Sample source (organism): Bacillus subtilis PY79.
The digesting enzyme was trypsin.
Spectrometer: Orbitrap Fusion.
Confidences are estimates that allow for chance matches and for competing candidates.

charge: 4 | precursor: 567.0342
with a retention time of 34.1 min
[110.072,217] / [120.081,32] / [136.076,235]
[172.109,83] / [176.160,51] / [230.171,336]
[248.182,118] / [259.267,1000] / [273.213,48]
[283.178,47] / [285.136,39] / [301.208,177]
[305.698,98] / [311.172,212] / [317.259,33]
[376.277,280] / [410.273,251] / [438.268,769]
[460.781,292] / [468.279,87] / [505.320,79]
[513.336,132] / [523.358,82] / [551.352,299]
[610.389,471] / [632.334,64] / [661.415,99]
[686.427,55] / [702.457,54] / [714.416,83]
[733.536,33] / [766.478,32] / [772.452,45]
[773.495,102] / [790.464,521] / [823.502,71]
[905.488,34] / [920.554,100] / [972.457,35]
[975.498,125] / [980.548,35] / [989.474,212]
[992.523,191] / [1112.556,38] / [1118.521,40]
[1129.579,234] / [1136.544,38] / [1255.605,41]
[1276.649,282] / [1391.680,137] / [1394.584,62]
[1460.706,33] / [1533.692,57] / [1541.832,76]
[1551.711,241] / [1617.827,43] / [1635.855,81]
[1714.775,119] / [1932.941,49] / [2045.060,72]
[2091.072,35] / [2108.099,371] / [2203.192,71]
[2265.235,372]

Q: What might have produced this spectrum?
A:
* (tmt)-AHLYC(cam)DFHSDEREK(tmt) | confident, 99%

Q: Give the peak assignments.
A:
110.072,immonium H
120.081,immonium F
136.076,immonium Y
230.171,intact tag
273.213,a1
285.136,internal FH
301.208,b1
376.277,y1
410.273,a2
438.268,b2
505.320,y2
523.358,a3
551.352,b3
661.415,y3
714.416,b4
772.452,y4-H2O
790.464,y4
905.488,y5
975.498,y6-NH3
989.474,b6
992.523,y6
1112.556,y7-NH3
1129.579,y7
1136.544,b7
1276.649,y8
1391.680,y9
1533.692,y10-H2O
1551.711,y10
1714.775,y11